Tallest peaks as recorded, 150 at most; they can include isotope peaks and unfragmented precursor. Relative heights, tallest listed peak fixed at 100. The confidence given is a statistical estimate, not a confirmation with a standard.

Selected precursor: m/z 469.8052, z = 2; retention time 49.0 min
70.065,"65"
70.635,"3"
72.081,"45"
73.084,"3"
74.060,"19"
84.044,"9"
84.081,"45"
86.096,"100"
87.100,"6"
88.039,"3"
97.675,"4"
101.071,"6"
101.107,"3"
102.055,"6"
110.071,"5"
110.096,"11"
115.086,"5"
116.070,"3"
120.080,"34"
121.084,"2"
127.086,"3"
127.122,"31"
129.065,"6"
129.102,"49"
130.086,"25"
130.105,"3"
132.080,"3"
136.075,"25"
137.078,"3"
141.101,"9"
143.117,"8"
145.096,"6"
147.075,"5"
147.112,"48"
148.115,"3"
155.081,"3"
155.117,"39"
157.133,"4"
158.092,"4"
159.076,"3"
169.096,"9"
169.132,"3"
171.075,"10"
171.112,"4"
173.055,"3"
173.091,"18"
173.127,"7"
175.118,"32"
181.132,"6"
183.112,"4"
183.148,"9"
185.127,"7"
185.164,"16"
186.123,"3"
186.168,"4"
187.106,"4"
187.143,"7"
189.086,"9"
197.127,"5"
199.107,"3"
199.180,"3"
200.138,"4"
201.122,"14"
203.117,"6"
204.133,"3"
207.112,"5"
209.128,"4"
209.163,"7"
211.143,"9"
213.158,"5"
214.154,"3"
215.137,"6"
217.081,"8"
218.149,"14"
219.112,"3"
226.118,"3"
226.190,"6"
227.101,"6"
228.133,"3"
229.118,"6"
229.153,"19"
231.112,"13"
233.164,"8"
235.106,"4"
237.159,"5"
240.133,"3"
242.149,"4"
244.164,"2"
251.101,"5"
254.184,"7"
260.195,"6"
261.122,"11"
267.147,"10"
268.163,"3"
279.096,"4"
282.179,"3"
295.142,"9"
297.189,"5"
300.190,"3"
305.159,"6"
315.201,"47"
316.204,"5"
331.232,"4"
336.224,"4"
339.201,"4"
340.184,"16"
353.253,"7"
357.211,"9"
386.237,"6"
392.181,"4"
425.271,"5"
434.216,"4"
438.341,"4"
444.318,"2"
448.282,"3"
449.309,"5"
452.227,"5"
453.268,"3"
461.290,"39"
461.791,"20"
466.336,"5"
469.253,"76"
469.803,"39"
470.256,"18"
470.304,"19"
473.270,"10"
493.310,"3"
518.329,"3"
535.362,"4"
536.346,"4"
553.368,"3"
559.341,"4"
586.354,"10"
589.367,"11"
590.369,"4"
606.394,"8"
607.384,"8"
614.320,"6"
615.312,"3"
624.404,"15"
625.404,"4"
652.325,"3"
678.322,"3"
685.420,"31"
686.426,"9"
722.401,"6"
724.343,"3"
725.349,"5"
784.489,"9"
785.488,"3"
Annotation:
147.112	y1
218.149	y2
315.201	y3
386.237	y4
473.270	y5
586.354	y6
685.420	y7
784.489	y8
155.117	b1
254.184	b2
353.253	b3
466.336	b4
553.368	b5
624.404	b6
129.102	y1-18
130.086	y1-17
200.138	y2-18
201.122	y2-17
297.189	y3-18
228.133	y5-18^2
237.159	b2-17
336.224	b3-17
449.309	b4-17
535.362	b5-18
536.346	b5-17
606.394	b6-18
127.122	a1
226.190	a2
438.341	a4
461.290	parent-17^2
469.803	parent^2
141.101	AP-28 internal
159.076	SA internal
169.096	AP internal
185.164	VI-28 internal
213.158	VI internal
240.133	APA internal
282.179	VIS-18 internal
300.190	VIS internal
70.065	Imm-P
72.081	Imm-V
84.081	Imm-K-17
86.096	Imm-L/I
101.107	Imm-K
73.084	Imm-V+i
87.100	Imm-L/I+i
130.105	y1-18+i
148.115	y1+i
186.168	VI-28 internal+i
316.204	y3+i
461.791	parent-17^2+i
470.304	parent^2+i
625.404	b6+i
686.426	y7+i
785.488	y8+i
Candidates, best first:
1. (+26)-KVVISAPAK - 90%
Precursor mass error: -0.2 ppm; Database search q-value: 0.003; Precursor neutral mass: 937.596 Da

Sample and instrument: The digestion used trypsin. The instrument was Q Exactive Plus, and the fragmentation method was HCD.